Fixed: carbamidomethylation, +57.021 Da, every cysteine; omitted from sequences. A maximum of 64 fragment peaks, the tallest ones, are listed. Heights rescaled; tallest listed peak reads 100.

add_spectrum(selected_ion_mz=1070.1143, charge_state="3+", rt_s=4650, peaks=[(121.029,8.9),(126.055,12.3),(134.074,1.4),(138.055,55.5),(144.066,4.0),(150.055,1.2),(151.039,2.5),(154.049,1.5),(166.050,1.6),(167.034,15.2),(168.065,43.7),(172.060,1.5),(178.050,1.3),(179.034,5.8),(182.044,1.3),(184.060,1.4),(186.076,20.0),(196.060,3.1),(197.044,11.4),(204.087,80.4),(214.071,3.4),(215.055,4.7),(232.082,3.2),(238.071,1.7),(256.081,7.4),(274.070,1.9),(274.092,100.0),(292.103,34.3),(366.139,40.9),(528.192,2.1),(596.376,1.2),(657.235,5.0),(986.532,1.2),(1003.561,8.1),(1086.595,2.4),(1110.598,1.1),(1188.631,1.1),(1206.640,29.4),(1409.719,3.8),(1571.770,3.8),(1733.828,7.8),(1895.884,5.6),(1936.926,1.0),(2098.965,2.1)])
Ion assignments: no ion series assigned
Shortlist: unknown
Measured neutral mass: 3207.321 Da

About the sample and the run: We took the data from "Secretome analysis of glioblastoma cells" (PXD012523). Sample from Homo sapiens. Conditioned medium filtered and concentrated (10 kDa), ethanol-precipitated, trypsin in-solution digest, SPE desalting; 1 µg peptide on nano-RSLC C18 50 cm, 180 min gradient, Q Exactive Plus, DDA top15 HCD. Conditions of this sample: strain: LN308 glioblastoma cell line; material: conditioned medium (secretome); medium: serum-free DMEM; extract: ethanol-precipitated proteins, tryptic digest. For digestion, trypsin was used. Fragmentation type: HCD.